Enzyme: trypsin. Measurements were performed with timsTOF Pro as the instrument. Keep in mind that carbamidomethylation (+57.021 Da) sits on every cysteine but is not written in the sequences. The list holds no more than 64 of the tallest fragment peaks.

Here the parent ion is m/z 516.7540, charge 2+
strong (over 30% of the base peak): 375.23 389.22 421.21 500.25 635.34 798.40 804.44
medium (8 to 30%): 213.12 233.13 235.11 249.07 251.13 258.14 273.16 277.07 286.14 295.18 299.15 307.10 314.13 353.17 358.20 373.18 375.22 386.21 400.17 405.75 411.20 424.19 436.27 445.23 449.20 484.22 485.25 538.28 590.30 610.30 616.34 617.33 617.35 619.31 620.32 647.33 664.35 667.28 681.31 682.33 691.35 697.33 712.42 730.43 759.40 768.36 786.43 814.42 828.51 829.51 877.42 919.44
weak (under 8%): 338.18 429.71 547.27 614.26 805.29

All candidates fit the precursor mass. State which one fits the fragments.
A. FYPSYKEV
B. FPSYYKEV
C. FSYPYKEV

C
Matched b and y ions by option: 2 for A, 2 for B and 5 for C.

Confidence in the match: 0.99
Peak labels:
- 235.11: b2+
- 358.20: y3-NH3+
- 375.22: y3+
- 449.20: b7-H2O++
- 538.28: y4+
- 617.33: y5-H2O+
- 635.34: y5+
- 768.36: b6-H2O+
- 798.40: y6+